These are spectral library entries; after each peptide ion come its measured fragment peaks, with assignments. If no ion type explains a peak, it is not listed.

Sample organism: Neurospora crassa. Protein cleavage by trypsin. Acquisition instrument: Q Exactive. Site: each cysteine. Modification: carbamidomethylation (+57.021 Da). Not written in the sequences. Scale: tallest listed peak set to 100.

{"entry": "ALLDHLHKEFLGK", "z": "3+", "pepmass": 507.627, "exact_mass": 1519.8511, "mass_to_charge": [971.558, 858.485, 721.423, 593.327, 554.818, 479.262, 464.285, 366.178, 317.218, 204.135, 186.124, 185.129, 157.134, 147.113, 130.086, 129.103, 120.081, 110.072], "relInt": [10, 29, 13, 12, 14, 9, 10, 33, 10, 37, 11, 19, 100, 22, 22, 65, 90, 96], "label": ["y8", "y7", "y6", "y5", "y9++", "int(LLDH)", "y4", "int(LDH)", "y3", "y2", "y2-H2O", "b2", "a2", "y1", "y1-NH3", "y1-H2O", "immonium F", "immonium H"]}
Assignment confidence: firm, 99%